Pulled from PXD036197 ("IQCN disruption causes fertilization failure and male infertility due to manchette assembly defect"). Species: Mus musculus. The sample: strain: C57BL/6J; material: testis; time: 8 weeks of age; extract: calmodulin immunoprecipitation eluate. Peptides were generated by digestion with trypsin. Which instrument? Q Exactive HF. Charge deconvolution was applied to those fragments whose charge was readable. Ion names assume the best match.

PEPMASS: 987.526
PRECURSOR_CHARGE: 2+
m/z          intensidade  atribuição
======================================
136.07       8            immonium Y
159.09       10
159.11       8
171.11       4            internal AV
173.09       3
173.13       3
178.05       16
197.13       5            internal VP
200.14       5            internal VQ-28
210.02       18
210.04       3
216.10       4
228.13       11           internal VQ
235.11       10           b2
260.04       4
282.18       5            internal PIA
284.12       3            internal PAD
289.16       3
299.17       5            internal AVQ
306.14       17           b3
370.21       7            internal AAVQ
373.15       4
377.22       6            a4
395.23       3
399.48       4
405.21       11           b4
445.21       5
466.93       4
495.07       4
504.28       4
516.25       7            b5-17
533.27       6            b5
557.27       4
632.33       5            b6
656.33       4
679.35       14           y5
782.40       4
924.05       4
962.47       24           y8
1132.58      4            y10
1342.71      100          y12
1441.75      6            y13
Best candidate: YAAVQVPIAVPADQTFQR
Probability: 0.90
Intensity explained: 69%; Organism: Mus musculus; Order not shown by the fragments: Y1-A2, P7-I8, A9-V10, P11-D13, Q14-R18